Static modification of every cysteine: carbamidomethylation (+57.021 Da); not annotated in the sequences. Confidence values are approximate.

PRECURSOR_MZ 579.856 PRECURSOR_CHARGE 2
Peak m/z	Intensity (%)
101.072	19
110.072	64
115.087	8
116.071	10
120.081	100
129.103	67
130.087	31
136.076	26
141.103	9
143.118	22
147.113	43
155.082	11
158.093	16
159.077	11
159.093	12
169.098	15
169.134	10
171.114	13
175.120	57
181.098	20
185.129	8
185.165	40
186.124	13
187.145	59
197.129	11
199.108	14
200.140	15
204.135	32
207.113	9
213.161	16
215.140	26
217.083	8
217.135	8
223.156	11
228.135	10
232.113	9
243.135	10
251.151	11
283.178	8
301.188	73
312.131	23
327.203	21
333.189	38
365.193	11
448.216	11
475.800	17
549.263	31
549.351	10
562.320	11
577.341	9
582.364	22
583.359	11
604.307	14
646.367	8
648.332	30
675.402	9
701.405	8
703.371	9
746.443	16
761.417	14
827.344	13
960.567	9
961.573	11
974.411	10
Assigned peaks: 147.113 is y1; 204.135 is y2; 301.188 is y3; 582.364 is y6; 213.161 is b2; 327.203 is b3; 577.341 is b5; 129.103 is y1-H2O; 130.087 is y1-NH3; 186.124 is y2-H2O; 283.178 is y3-H2O; 185.165 is a2; 549.351 is a5; 365.193 is int NLH; 110.072 is H immonium
Hits:
* VINLHPALPGK (99%)
PTMs: none
Molecular formula: C54H91N15O13
Bond coverage: 6 of 10
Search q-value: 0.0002
Protein: Phosphoribosylglycinamide formyltransferase (ad-9, Q7SD96)
Residues: 133-143
Measured neutral mass: 1157.697 Da
Residues the ladder does not order: V1-I2, L4-H5, P6-L8

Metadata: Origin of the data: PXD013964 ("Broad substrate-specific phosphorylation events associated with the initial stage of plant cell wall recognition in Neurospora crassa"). Derived from Neurospora crassa. Recorded for this sample: strain: FGSC 2489; genotype: wild type; medium: Vogel's salts, pre-grown on 2% sucrose; treatment: cellobiose; dose: 0.5%; time: 2 minute. The proteins had been digested by trypsin. Acquired on Q Exactive.